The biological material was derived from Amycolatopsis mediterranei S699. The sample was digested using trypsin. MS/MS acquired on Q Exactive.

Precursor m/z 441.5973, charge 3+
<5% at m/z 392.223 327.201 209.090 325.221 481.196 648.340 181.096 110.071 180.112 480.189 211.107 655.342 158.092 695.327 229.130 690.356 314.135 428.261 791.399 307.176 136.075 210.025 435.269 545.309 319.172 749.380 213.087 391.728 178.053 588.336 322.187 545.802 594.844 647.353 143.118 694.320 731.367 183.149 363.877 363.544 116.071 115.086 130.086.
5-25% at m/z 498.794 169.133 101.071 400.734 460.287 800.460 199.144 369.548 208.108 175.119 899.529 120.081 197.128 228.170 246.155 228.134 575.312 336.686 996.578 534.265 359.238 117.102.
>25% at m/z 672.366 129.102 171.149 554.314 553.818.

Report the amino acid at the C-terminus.
That is arginine (R).

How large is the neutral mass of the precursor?
With 1.00728 as the proton mass, (m/z − 1.00728) × 3 = 1321.770 Da.

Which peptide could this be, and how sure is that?
VVQPVKPDTIAR
Confidence: 99%

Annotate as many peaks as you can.
imm Q: 101.07
y1-NH3: 158.09
int PV-CO: 169.13
a2: 171.15
y1: 175.12
int PV: 197.13
b2: 199.14
int PD: 213.09
int VQ: 228.13
int VK: 228.17
y2-NH3: 229.13
y2: 246.16
int PDT: 314.14
int PVK: 325.22
b3: 327.20
y6^2: 336.69
y3: 359.24
y7-H2O^2: 391.73
y7-NH3^2: 392.22
y7^2: 400.73
y4: 460.29
y9^2: 498.79
y10-H2O^2: 553.82
y10-NH3^2: 554.31
y5: 575.31
y6-NH3: 655.34
y6: 672.37
y7: 800.46
y8: 899.53
y9: 996.58

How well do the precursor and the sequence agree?
Calculation gives m/z 441.5979, hence an error of -1.3 ppm.

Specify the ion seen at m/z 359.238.
The peak at m/z 359.238 is the ion y3, which here means the last 3 residues (IAR), charge 1+.